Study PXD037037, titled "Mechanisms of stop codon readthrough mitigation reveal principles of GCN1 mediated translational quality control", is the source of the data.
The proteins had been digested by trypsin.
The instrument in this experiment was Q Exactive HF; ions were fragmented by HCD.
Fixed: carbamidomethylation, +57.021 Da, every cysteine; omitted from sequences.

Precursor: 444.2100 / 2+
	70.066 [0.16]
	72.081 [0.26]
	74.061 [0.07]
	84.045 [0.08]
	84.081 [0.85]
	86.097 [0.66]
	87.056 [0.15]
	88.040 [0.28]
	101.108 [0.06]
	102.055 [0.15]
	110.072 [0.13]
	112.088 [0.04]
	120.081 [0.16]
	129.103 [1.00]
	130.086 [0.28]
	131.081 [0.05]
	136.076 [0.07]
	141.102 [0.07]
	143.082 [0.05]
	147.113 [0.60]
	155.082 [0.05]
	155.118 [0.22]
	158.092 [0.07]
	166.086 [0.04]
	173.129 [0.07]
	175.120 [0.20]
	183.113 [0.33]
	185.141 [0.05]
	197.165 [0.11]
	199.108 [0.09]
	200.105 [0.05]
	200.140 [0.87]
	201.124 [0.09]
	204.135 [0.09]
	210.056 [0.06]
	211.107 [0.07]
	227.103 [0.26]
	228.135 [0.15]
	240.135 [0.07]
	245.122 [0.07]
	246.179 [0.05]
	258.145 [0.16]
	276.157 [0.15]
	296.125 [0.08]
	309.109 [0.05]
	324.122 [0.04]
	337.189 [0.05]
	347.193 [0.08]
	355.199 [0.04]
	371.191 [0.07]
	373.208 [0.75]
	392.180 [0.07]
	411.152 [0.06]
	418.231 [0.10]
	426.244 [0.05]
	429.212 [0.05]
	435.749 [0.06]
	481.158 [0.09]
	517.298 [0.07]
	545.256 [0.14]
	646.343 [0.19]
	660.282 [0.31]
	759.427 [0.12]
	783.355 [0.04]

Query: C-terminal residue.
Residue: lysine (K).

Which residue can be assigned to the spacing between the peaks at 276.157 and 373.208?
Spacing 97.051 -> proline (P), residue mass 97.053.

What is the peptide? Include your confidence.
NLDGDPEK, very high, 98%

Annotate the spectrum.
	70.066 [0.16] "imm. P"
	72.081 [0.26] "unassigned"
	74.061 [0.07] "unassigned"
	84.045 [0.08] "imm. E-H2O"
	84.081 [0.85] "imm. K-NH3"
	86.097 [0.66] "imm. L/I"
	87.056 [0.15] "a1"
	88.040 [0.28] "imm. D"
	101.108 [0.06] "imm. K"
	102.055 [0.15] "imm. E"
	110.072 [0.13] "unassigned"
	112.088 [0.04] "unassigned"
	120.081 [0.16] "unassigned"
	129.103 [1.00] "y1-H2O"
	130.086 [0.28] "y1-NH3"
	131.081 [0.05] "unassigned"
	136.076 [0.07] "unassigned"
	141.102 [0.07] "unassigned"
	143.082 [0.05] "unassigned"
	147.113 [0.60] "y1"
	155.082 [0.05] "unassigned"
	155.118 [0.22] "unassigned"
	158.092 [0.07] "unassigned"
	166.086 [0.04] "unassigned"
	173.129 [0.07] "unassigned"
	175.120 [0.20] "unassigned"
	183.113 [0.33] "unassigned"
	185.141 [0.05] "unassigned"
	197.165 [0.11] "unassigned"
	199.108 [0.09] "internal PE-CO"
	200.105 [0.05] "unassigned"
	200.140 [0.87] "a2"
	201.124 [0.09] "unassigned"
	204.135 [0.09] "unassigned"
	210.056 [0.06] "unassigned"
	211.107 [0.07] "b2-NH3"
	227.103 [0.26] "internal PE"
	228.135 [0.15] "b2"
	240.135 [0.07] "unassigned"
	245.122 [0.07] "unassigned"
	246.179 [0.05] "unassigned"
	258.145 [0.16] "y2-H2O"
	276.157 [0.15] "y2"
	296.125 [0.08] "unassigned"
	309.109 [0.05] "unassigned"
	324.122 [0.04] "unassigned"
	337.189 [0.05] "unassigned"
	347.193 [0.08] "unassigned"
	355.199 [0.04] "y3-H2O"
	371.191 [0.07] "unassigned"
	373.208 [0.75] "y3"
	392.180 [0.07] "unassigned"
	411.152 [0.06] "unassigned"
	418.231 [0.10] "unassigned"
	426.244 [0.05] "unassigned"
	429.212 [0.05] "unassigned"
	435.749 [0.06] "unassigned"
	481.158 [0.09] "unassigned"
	517.298 [0.07] "unassigned"
	545.256 [0.14] "y5"
	646.343 [0.19] "unassigned"
	660.282 [0.31] "y6"
	759.427 [0.12] "unassigned"
	783.355 [0.04] "unassigned"

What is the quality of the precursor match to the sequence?
Since the calculated m/z is 444.2089, the error works out to +2.5 ppm.